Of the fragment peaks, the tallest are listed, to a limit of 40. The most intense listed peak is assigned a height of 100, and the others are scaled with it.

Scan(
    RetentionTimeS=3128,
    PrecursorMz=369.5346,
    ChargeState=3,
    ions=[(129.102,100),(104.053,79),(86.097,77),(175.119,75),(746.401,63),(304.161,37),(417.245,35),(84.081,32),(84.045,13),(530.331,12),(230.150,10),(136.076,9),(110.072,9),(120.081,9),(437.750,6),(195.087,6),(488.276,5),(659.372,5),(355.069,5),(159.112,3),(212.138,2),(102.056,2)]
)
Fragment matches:
m/z 175.119: y1
m/z 304.161: y2
m/z 417.245: y3
m/z 530.331: y4
m/z 659.372: y5
m/z 746.401: y6
m/z 437.750: y7^2
m/z 488.276: y8^2
m/z 212.138: internal TK-H2O
m/z 230.150: internal TK
m/z 84.045: immonium E-H2O
m/z 84.081: immonium K-NH3
m/z 86.097: immonium L/I
m/z 102.056: immonium E
m/z 104.053: immonium M
Peptide call: MTKSELIER
Confidence: 99%
PTMs: none | Monoisotopic mass: 1105.5801 Da | Precursor mass error: +1.6 ppm | Matched intensity: 76% | Bonds covered: 8 of 8 | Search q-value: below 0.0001 | Source protein: Integration host factor subunit beta (ihfB, P0A128) | Location: 1-9 | Order not fixed by the main ion series: none

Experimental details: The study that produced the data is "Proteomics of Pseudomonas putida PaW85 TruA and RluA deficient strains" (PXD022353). The origin of the sample is Pseudomonas putida KT2440. Experimental condition: strain: PaW85 (KT2440 isogenic); material: whole cells; genotype: truA deletion; medium: M9 glucose + casamino acids; time: mid-log phase. The proteins were cleaved with trypsin. Mass spectrometer used: LTQ Orbitrap XL.